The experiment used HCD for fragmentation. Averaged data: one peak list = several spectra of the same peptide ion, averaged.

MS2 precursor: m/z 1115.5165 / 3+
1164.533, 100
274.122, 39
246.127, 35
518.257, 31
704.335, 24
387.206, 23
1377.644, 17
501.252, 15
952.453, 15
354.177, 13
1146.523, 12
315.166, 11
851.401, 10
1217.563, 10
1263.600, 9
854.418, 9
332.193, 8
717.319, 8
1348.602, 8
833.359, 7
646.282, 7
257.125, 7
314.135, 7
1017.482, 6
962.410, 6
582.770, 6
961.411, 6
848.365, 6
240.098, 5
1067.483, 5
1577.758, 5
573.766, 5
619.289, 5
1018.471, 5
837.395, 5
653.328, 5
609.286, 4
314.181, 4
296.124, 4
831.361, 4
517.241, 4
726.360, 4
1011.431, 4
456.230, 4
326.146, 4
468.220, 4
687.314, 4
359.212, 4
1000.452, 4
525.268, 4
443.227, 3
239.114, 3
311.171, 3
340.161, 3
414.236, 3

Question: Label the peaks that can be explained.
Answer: 246.127 -> a2 | 257.125 -> int(QQ) | 274.122 -> b2 | 296.124 -> int(PDT-H2O) | 311.171 -> int(NVP) | 314.135 -> int(PDT) | 314.181 -> y3-H2O | 315.166 -> y3-NH3 | 332.193 -> y3 | 340.161 -> int(NPQ) | 354.177 -> int(PQQ) | 359.212 -> a3 | 387.206 -> b3 | 414.236 -> int(SINV) | 443.227 -> y4-H2O | 468.220 -> y8-NH3²⁺ | 501.252 -> b4 | 517.241 -> int(PQQY) | 518.257 -> y5 | 573.766 -> y10-H2O²⁺ | 582.770 -> y10²⁺ | 646.282 -> int(PQQYE) | 687.314 -> y6-NH3 | 704.335 -> y6 | 717.319 -> int(PQQYEA) | 726.360 -> b6 | 837.395 -> b7-NH3 | 851.401 -> y7 | 854.418 -> b7 | 952.453 -> y8 | 1000.452 -> b8-NH3 | 1017.482 -> b8 | 1018.471 -> b8 13C | 1067.483 -> y9 | 1146.523 -> b9 | 1164.533 -> y10 | 1217.563 -> b10 | 1263.600 -> y11 | 1348.602 -> b11 | 1377.644 -> y12 | 1577.758 -> y14

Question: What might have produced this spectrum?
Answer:
  C[Carbamidomethyl]LINPQQYEAMYQQSINVPDTFWGEQGK (99%)

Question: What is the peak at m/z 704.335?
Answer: m/z 704.335 is identified as y6, representing the last 6 residues (WGEQGK), charge 1+.

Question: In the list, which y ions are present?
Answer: y3, y5, y6, y7, y8, y9, y10, y11, y12 and y14.

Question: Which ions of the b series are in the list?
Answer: b2, b3, b4, b6, b7, b8, b9, b10 and b11.